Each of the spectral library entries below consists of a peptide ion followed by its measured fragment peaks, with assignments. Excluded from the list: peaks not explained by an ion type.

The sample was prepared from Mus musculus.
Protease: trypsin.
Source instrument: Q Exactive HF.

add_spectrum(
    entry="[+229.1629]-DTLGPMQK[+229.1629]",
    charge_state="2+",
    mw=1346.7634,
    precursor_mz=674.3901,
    m_z=np.array([230.170,268.166,286.122,345.197,376.276,418.250,428.234,446.245,487.308,504.335,531.334,559.329,616.351,713.404,732.428,789.450,816.451,844.445,902.534,972.505,1003.581]),
    abundance=np.array([999,31,29,353,345,150,36,306,84,179,137,166,222,50,158,256,36,51,52,42,63]),
    ann=["whole tag","int LGP","int GPM","b1+","y1+","a2+","b2-H2O+","b2+","y2-NH3+","y2+","a3+","b3+","b4+","b5+","y4+","y5+","a6+","b6+","y6+","b7+","y7+"]
)
How sure: firm

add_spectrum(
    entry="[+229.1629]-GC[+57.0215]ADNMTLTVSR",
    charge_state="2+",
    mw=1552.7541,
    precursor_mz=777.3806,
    m_z=np.array([158.092,175.119,230.170,245.124,259.196,262.150,287.191,361.219,419.227,447.222,462.266,490.263,518.259,575.351,633.285,676.398,747.328,850.375,878.369,921.481,961.405,979.415,1175.537]),
    abundance=np.array([83,264,999,102,55,58,83,44,94,107,53,49,85,42,316,74,349,51,165,234,106,128,47]),
    ann=["y1-NH3+","y1+","whole tag","y2-NH3+","a1+","y2+","b1+","y3+","a2+","b2+","y4+","a3+","b3+","y5+","b4+","y6+","b5+","a6+","b6+","y8+","b7-H2O+","b7+","b9-H2O+"]
)
How sure: good

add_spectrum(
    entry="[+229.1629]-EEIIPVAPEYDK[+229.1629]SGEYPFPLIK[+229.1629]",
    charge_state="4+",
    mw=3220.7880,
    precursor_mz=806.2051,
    m_z=np.array([120.081,136.076,169.134,183.149,197.129,199.108,211.144,217.134,227.103,230.170,245.129,268.165,350.252,359.212,376.276,460.261,488.256,489.360,573.345,601.339,602.444,631.361,686.427,699.497,714.424,811.477,846.566,910.542,943.617,981.581]),
    abundance=np.array([194,272,177,269,186,111,226,195,147,922,90,47,35,96,761,89,617,603,145,728,204,45,39,617,999,92,33,177,133,85]),
    ann=["F immonium","Y immonium","int PV-CO","int IP-CO","int PV","int PE-CO","int IP","int PF-CO","int PE","whole tag","int PF","int PVA","y4++","b1+","y1+","a2+","b2+","y2+","a3+","b3+","y3+","int K[+229.1629]SGE","a4+","y4+","b4+","b5+","y5+","b6+","y6+","b7+"]
)
How sure: firm

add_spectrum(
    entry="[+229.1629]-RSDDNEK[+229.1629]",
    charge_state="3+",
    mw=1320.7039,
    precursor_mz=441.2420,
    m_z=np.array([193.640,230.170,237.155,294.669,352.182,376.276,386.272,400.690,409.204,456.277,473.725,487.308,505.319,571.304,588.331,602.335,619.362,686.331,703.358,734.389,800.374,817.402,918.448,946.444]),
    abundance=np.array([140,927,81,999,758,745,42,47,109,164,84,137,276,446,127,100,300,331,173,107,102,56,77,54]),
    ann=["b1++","whole tag","b2++","b3++","b4++","y1+","b1+","b5-NH3++","b5++","b2-NH3+","b6++","y2-H2O+","y2+","b3-NH3+","b3+","y3-NH3+","y3+","b4-NH3+","b4+","y4+","b5-NH3+","b5+","a6+","b6+"]
)
How sure: firm

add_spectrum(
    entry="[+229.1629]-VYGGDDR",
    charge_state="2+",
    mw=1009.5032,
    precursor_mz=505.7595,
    m_z=np.array([136.076,157.109,158.093,175.119,221.092,230.170,273.119,278.114,290.146,301.244,329.239,345.104,388.146,393.140,492.302,502.190,519.216,549.324,606.346,665.253,682.279,721.372,836.400]),
    abundance=np.array([93,18,161,626,25,999,108,23,537,215,203,38,18,37,54,31,24,52,45,35,80,113,19]),
    ann=["Y immonium","y1-H2O+","y1-NH3+","y1+","int YG","whole tag","y2-NH3+","int YGG","y2+","a1+","b1+","int GGDD","y3-NH3+","int YGGD","b2+","y5-NH3+","y5+","b3+","b4+","y6-NH3+","y6+","b5+","b6+"]
)
How sure: firm